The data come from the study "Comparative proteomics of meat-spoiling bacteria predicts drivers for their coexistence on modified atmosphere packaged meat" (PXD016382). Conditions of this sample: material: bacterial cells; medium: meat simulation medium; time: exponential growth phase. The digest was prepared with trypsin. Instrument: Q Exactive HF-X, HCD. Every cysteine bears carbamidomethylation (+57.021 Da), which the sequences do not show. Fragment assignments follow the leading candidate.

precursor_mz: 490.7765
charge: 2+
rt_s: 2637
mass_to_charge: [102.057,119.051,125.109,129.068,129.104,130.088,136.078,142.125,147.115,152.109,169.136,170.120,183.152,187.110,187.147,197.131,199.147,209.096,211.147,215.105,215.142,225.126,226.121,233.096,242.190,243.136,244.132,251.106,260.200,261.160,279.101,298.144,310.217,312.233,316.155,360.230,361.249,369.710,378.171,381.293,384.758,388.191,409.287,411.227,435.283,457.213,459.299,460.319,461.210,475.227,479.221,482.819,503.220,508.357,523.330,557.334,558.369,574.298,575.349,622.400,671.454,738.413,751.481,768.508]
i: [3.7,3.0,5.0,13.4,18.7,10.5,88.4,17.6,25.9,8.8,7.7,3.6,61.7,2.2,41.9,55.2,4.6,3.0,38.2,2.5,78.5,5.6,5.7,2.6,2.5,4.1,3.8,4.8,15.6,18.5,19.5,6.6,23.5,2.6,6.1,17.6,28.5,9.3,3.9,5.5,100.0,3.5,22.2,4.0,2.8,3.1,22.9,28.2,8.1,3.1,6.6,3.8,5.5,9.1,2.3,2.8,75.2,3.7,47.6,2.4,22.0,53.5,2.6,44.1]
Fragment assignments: 147.115 (y1 +K); 260.200 (y2 +L); 361.249 (y3 +T); 460.319 (y4 +V); 575.349 (y5 +D); 738.413 (y6 +Y); 369.710 (y6++); 243.136 (b2 +EI); 129.104 (y1-H2O); 130.088 (y1-NH3); 242.190 (y2-H2O); 557.334 (y5-H2O); 225.126 (b2-H2O); 388.191 (b3-H2O); 503.220 (b4-H2O); 102.057 (a1); 215.142 (a2); 298.144 (int DVT-H2O); 316.155 (int DVT); 378.171 (int YDV); 479.221 (int YDVT); 136.078 (imm. Y)
Candidate: EIYDVTLK
ID confidence: 99%
PTMs: none
Elemental formula: C45H73N9O15
Precursor mass error: +16.1 ppm
Bonds covered: 6 of 7
Observed mass: 979.538 Da
Residues the ladder does not order: E1-I2